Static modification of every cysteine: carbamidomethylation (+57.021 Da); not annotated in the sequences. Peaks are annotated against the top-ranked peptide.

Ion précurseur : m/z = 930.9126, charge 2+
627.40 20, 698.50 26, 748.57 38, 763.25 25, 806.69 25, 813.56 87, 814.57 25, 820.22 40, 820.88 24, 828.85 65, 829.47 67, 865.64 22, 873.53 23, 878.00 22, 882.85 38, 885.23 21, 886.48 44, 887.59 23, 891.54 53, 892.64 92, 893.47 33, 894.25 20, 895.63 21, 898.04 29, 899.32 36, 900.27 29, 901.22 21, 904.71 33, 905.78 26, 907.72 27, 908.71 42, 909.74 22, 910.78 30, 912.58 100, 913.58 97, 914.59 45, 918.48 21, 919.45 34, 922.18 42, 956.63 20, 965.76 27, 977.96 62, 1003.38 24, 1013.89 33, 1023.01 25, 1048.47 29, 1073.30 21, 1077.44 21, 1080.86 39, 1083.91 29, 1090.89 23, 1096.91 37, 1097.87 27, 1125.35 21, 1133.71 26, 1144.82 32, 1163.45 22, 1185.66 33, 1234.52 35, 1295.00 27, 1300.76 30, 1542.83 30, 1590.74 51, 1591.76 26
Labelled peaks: 627.40 is b7; 698.50 is b8; 813.56 is b9; 814.57 is b9 13C; 919.45 is y7; 922.18 is precursor-H2O++; 1048.47 is y8; 1163.45 is y9; 1185.66 is b12; 1234.52 is y10; 1300.76 is b13; 1542.83 is b15; 1590.74 is y14; 1591.76 is y14 13C
Match: KAAPSTAADEGWDNQNW
Confidence: 99%
Chemical formula: C80H113N23O29 | Monoisotopic mass: 1859.8075 Da | Species: Rattus norvegicus | Observed mass: 1859.811 Da | Stretches of unproven order: K1-A3, P4-A7, G11-W12, N14-Q15, N16-W17

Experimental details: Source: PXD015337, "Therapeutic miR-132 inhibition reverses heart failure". Organism: Rattus norvegicus. Recorded for this sample: material: neonatal rat cardiomyocytes, membrane protein fraction. The enzyme used for digestion was trypsin. Instrument | Orbitrap Fusion Lumos. Fragment tolerance: 0.5 m/z.